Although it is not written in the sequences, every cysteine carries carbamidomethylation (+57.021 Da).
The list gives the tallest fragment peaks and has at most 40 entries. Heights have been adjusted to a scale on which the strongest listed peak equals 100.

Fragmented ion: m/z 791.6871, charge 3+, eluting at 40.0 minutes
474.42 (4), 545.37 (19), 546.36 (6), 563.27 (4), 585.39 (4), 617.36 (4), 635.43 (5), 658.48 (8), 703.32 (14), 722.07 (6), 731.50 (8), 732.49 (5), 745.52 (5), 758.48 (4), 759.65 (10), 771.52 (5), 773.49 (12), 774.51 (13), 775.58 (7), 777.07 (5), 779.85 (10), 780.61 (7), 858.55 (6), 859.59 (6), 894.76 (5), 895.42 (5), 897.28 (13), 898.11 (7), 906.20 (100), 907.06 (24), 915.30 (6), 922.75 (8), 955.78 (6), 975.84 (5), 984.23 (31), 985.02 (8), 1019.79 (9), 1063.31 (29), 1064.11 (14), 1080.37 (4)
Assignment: FTSAGVPNDEEDDDNSIATVVR + a sodium ion in place of a proton (+21.982 Da) (site open) (probable)
Species: Trypanosoma brucei
Peak identities:
| m/z | ion |
|---|---|
| 474.42 | y4+ |
| 545.37 | y5+ |
| 658.48 | y6+ |
| 745.52 | y7+ |
| 906.20 | y16++ |
| 984.23 | y18++ |
| 1019.79 | y19++ |
| 1063.31 | y20++ |
| 563.27 | b6+ |
| 774.51 | b8+ |
| 585.39 | b11++ |
| 858.55 | b16++ |
| 897.28 | y16-H2O++ or y16-NH3++ |
| 546.36 | y5+ iso1 |
| 775.58 | b8+ iso1 |

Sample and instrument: The sample was obtained from Trypanosoma brucei brucei TREU927. Sample details: strain: TREU927; material: affinity-purified mitoribosomal small subunit assembly intermediate. The proteins had been digested by trypsin. MS used: LTQ Orbitrap Elite. Fragment tolerance: 0.5 m/z.